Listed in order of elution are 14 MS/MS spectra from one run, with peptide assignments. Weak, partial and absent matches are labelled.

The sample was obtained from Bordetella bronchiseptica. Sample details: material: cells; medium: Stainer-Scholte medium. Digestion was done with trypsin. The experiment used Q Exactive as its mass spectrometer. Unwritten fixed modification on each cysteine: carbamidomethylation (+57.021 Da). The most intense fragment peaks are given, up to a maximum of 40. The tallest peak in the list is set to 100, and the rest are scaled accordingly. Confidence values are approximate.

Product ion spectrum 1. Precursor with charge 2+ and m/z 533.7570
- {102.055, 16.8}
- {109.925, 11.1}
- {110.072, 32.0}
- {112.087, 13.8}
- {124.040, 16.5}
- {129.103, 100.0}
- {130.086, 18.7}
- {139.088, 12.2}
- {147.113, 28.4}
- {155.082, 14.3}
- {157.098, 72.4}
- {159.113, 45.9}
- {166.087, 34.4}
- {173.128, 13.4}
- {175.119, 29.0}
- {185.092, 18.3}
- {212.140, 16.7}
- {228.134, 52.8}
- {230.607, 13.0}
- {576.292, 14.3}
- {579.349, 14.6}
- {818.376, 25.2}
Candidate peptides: no confident match

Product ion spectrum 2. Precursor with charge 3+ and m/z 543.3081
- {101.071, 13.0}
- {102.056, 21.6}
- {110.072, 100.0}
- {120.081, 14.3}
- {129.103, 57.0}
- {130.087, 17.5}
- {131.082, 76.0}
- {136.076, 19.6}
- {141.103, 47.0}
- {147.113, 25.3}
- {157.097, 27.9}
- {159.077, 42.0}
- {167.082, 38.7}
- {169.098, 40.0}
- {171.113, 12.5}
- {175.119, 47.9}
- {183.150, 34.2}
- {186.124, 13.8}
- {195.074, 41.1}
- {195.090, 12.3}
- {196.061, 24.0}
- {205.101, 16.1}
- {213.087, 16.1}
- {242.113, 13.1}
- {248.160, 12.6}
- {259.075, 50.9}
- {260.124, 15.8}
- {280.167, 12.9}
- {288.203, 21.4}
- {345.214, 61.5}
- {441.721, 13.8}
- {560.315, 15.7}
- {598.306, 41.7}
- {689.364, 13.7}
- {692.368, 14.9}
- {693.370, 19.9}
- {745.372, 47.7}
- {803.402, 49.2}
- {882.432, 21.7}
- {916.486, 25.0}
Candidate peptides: unassigned

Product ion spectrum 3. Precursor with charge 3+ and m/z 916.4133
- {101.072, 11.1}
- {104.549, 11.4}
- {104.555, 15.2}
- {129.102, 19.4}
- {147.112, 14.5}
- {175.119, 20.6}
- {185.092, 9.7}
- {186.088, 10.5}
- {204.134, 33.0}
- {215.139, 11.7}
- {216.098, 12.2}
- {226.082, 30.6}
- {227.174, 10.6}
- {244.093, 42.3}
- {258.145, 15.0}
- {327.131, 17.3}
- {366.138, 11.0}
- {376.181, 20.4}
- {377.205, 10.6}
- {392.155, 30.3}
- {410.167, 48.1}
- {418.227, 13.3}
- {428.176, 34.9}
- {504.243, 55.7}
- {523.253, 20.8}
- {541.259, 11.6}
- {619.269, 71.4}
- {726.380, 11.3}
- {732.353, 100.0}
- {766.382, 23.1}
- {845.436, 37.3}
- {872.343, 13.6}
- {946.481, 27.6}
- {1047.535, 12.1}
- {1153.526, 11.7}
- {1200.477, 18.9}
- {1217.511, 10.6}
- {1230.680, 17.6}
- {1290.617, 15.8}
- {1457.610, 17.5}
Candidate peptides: not identified

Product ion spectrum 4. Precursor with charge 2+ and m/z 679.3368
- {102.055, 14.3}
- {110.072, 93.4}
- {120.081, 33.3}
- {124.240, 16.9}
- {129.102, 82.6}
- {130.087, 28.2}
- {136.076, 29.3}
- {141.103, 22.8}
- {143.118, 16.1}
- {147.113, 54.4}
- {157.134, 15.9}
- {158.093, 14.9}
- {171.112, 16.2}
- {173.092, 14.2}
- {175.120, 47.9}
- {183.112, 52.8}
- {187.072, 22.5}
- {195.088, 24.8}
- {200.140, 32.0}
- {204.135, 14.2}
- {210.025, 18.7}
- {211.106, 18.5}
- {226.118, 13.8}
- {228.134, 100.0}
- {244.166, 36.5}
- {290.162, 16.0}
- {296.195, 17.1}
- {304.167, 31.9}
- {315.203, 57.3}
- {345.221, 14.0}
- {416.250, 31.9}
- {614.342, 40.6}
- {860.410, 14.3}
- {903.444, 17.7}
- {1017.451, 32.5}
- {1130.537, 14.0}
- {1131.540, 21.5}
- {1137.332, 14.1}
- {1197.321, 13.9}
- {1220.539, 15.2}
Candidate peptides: {"NLLYEFEHHR": "40%"}
Annotation: [(175.120, "y1"), (1017.451, "y7"), (1130.537, "y8"), (228.134, "b2"), (158.093, "y1-NH3"), (211.106, "b2-NH3"), (200.140, "a2"), (102.055, "imm(E)"), (110.072, "imm(H)"), (120.081, "imm(F)"), (136.076, "imm(Y)")]

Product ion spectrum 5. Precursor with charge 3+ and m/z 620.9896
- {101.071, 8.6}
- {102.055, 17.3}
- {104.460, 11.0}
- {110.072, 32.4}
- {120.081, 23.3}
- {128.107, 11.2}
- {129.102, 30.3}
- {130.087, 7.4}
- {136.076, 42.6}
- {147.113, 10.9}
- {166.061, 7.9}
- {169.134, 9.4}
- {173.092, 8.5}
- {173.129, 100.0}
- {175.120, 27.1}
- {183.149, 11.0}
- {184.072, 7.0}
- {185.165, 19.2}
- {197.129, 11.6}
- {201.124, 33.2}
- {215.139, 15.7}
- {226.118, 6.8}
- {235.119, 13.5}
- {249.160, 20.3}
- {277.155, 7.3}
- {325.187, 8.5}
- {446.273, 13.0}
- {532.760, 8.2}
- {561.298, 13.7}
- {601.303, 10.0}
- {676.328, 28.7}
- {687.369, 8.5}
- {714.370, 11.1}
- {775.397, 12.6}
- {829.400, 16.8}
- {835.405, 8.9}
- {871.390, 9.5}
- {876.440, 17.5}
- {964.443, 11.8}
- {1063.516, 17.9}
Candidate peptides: not identified
A peptide near this m/z would explain some peaks: NNGVKDNELTVDDSALR, charge 3, m/z 620.64; its peaks: y1 175.120, y4 446.273, y5 561.298, y6 676.328, y7 775.397, b8 871.390, y8 876.440

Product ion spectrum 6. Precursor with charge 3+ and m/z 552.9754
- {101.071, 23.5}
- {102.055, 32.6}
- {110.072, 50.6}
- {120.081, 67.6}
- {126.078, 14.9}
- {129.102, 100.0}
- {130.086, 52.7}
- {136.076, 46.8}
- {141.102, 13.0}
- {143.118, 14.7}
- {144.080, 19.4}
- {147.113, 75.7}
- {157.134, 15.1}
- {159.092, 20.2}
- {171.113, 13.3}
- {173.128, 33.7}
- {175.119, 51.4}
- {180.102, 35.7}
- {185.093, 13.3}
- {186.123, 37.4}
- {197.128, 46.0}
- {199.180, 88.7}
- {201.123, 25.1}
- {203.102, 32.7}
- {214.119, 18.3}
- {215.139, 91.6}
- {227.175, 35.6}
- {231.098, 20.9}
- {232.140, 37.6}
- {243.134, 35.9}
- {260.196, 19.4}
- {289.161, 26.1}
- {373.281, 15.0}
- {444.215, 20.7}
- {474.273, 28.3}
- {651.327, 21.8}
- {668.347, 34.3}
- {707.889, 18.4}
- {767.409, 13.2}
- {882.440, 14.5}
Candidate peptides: {"ELLEERDGVKDLLK": "75%"}
Annotation: [(147.113, "y1"), (260.196, "y2"), (373.281, "y3"), (243.134, "b2"), (129.102, "y1-H2O"), (130.086, "y1-NH3"), (102.055, "a1"), (215.139, "a2")]

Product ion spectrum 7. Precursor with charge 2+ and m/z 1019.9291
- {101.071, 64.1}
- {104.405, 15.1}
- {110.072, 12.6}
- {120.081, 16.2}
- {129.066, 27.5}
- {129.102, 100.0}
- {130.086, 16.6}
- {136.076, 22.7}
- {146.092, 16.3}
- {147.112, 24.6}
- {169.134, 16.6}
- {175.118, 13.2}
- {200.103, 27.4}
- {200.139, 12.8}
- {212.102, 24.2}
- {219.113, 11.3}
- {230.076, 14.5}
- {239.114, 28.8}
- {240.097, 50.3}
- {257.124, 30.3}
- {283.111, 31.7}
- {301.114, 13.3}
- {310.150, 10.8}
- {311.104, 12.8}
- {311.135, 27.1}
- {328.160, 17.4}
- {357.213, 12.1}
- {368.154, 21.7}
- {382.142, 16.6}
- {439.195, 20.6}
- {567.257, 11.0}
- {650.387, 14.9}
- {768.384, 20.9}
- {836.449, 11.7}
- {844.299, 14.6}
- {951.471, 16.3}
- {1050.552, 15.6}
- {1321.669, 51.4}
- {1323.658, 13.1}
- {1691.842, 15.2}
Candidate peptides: not identified

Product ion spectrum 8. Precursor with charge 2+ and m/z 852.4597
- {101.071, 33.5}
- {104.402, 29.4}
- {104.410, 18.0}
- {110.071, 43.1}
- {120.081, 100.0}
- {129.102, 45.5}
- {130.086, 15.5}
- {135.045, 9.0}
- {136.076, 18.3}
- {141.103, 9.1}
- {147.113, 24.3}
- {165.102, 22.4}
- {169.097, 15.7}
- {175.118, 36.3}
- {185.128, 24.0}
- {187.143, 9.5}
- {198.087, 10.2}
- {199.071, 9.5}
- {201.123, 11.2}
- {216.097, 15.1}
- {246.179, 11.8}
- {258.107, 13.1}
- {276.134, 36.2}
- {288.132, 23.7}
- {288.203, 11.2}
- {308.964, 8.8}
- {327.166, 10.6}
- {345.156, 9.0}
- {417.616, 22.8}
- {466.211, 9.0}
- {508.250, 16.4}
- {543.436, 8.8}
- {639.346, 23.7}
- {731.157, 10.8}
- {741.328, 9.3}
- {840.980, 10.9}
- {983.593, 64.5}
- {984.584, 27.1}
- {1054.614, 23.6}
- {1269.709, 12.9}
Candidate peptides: unidentified

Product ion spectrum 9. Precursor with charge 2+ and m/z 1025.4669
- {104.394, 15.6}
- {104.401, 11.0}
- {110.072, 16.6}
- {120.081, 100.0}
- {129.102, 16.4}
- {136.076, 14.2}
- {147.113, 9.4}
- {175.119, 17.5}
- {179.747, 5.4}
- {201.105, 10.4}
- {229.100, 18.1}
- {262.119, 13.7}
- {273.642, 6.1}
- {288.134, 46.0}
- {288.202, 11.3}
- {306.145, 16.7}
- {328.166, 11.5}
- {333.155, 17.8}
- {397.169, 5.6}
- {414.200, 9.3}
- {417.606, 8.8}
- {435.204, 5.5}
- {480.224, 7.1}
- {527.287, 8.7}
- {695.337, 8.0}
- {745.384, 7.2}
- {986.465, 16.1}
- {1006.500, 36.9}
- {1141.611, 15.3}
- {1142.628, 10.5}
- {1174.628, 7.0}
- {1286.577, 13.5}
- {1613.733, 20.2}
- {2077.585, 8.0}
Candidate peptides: {"GTFMPMVANDGPHYGDNVK": "90%"}
Formula: C89H132N24O28S2 | Explained intensity: 58% | Order taken from the database: G1-F3, P5-V7, A8-D10, G11-H13, Y14-V18
Annotation: [(147.113, "y1"), (695.337, "y6"), (986.465, "y9"), (1286.577, "y12"), (1613.733, "y15"), (306.145, "b3"), (129.102, "y1-H2O"), (288.134, "b3-H2O"), (201.105, "int. MP-CO"), (229.100, "int. MP"), (328.166, "int. PMV"), (110.072, "imm(H)"), (120.081, "imm(F)"), (136.076, "imm(Y)")]

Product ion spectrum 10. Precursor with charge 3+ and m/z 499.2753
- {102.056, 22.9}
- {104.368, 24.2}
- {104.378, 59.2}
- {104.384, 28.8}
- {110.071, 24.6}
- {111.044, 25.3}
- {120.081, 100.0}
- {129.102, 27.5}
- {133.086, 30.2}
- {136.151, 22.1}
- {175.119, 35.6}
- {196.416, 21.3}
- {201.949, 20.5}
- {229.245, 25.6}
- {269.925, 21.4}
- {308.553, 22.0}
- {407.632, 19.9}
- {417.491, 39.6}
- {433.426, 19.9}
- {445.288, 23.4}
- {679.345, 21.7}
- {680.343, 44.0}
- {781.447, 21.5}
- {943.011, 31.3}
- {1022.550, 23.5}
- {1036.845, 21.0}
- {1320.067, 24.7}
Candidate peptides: none found

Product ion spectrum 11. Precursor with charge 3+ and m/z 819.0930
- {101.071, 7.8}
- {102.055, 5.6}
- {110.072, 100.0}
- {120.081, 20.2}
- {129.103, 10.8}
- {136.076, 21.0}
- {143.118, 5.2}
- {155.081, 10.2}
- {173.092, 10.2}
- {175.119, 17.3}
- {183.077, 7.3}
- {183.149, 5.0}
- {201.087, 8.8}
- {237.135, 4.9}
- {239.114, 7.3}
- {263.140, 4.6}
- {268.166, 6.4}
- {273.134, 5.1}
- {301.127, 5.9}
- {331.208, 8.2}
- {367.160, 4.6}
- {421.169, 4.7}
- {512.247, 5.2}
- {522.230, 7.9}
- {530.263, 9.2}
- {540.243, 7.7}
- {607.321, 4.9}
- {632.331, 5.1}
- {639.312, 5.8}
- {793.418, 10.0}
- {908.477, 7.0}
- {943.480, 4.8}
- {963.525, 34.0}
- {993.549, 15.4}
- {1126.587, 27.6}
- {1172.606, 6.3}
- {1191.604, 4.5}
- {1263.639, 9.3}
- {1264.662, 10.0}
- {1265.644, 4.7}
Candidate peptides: no confident match

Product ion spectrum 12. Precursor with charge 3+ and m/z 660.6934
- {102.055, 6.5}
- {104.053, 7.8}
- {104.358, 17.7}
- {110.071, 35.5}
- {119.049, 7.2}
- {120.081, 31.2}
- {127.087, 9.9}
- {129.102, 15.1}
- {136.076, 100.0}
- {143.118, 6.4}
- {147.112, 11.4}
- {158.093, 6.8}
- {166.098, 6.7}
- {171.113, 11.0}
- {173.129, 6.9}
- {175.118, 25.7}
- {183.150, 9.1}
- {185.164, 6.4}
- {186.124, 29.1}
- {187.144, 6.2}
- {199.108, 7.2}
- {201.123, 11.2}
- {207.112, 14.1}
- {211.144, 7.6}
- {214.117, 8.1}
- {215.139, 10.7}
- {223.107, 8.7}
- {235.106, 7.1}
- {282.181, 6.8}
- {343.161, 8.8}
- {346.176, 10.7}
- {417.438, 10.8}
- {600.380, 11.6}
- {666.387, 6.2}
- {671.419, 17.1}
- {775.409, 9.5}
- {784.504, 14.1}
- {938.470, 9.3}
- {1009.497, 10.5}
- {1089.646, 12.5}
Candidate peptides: {"LSYASAGPGSPAHIAGALLAR": "90%"}
Formula: C88H142N26O26 | Explained intensity: 49% | Order taken from the database: L1-S2, Y3-S10, P11-H13, G16-A20
Annotation: [(175.118, "y1"), (600.380, "y6"), (671.419, "y7"), (784.504, "y8"), (1089.646, "y11"), (201.123, "b2"), (158.093, "y1-NH3"), (346.176, "b3-H2O"), (173.129, "a2"), (207.112, "int. YA-CO"), (235.106, "int. YA"), (110.071, "imm(H)"), (136.076, "imm(Y)")]

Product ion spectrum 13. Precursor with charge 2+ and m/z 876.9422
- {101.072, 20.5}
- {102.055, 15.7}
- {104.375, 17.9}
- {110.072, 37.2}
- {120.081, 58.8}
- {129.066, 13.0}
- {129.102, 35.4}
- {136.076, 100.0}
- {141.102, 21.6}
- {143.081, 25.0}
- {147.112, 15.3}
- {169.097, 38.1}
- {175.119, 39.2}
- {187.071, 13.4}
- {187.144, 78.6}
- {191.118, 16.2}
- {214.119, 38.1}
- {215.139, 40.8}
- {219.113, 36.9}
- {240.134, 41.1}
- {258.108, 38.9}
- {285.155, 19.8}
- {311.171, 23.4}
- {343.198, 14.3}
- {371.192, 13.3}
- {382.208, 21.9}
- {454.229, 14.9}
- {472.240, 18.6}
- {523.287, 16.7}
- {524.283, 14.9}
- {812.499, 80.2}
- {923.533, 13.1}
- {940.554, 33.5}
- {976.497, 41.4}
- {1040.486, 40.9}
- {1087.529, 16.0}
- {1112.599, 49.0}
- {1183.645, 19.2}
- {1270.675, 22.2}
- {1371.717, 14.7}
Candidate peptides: {"FAYTSAGDQPSGVLALR": "90%"}
Formula: C78H121N21O25 | Explained intensity: 41% | Order taken from the database: F1-A2, G7-D8, P10-L16
Annotation: [(175.119, "y1"), (812.499, "y8"), (940.554, "y9"), (1112.599, "y11"), (1183.645, "y12"), (1270.675, "y13"), (1371.717, "y14"), (219.113, "b2"), (923.533, "y9-NH3"), (191.118, "a2"), (101.072, "imm(Q)"), (120.081, "imm(F)"), (136.076, "imm(Y)")]
Apparently also in the isolation window: TIAGEIQPM[+15.9949]LCGTAFK, charge 2, m/z 876.93; its peaks: y1 147.112, b2 215.139, b4 343.198, b5 472.240, y5 523.287, y9 1040.486

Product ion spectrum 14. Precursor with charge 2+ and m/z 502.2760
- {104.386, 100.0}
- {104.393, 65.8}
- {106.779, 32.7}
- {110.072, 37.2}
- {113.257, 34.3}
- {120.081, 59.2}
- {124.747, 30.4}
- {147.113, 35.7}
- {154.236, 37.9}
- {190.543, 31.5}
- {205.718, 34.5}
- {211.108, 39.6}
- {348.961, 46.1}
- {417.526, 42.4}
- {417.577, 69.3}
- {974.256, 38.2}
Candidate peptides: no peptide assigned